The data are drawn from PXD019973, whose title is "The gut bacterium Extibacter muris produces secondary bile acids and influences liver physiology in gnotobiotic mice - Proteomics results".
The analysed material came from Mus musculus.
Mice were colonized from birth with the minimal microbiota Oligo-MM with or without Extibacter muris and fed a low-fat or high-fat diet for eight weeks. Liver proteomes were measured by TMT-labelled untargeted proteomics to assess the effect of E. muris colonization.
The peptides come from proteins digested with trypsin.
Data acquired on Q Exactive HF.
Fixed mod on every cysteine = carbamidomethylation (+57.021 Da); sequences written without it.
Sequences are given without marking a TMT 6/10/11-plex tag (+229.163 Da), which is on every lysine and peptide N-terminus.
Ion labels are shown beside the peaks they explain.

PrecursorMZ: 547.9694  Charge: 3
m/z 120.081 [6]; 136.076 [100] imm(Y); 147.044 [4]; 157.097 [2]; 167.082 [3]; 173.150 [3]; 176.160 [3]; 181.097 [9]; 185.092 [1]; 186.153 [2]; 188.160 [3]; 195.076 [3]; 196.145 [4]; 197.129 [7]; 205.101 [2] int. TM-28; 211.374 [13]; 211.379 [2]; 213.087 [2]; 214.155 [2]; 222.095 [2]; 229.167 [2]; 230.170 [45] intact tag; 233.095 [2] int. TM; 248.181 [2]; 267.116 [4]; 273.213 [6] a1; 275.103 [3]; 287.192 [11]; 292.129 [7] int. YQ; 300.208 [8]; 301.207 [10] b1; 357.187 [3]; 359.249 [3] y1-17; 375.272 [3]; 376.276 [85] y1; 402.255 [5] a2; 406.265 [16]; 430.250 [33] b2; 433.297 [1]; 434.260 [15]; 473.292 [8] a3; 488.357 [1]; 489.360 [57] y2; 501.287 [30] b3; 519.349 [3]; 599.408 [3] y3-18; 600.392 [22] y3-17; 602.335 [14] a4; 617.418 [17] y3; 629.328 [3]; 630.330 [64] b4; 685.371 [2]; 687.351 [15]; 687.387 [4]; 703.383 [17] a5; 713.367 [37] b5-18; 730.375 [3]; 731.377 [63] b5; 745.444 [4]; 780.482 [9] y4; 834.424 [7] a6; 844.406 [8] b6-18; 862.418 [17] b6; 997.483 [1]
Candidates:
1) AEAETMYQIK | 99%
PTMs: only the fixed ones; Precursor error: +0.9 ppm; Matched intensity: 79%; Cleavages seen: 9 of 9; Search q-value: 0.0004; Taxon: Mus musculus; Residues whose order the peaks leave open: none